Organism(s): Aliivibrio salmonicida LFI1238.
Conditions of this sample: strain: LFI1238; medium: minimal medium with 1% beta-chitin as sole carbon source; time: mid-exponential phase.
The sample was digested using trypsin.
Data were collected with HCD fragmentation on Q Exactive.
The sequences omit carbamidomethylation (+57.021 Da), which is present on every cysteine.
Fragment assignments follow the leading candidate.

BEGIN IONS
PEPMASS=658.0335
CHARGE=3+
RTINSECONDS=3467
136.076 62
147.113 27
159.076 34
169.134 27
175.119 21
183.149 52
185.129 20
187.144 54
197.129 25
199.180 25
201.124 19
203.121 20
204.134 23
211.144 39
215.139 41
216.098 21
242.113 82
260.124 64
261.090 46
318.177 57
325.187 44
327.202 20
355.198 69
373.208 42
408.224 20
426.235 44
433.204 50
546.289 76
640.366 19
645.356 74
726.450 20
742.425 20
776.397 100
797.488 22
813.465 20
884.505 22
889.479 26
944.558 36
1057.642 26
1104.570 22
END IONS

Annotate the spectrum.
y1 = 147.113 | b2 = 159.076 | internal-PL-CO = 183.149 | internal-IA = 185.129 | internal-TL-CO = 187.144 | internal-TL-H2O = 197.129 | y2 = 204.134 | internal-PL = 211.144 | internal-TL = 215.139 | internal-NT = 216.098 | b3-H2O = 242.113 | b3 = 260.124 | y3 = 318.177 | internal-PLN = 325.187 | b4-H2O = 355.198 | b4 = 373.208 | internal-TPLN = 426.235 | y4 = 433.204 | y5 = 546.289 | b7-H2O = 640.366 | y6 = 645.356 | y7 = 776.397 | y8 = 889.479 | y10 = 1104.570

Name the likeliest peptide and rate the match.
1. SATLIATPLNTLMVLDNGK (very strong)

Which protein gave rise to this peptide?
Exported protein (VSAL_II0489, B6ERB2), residues 102 to 120.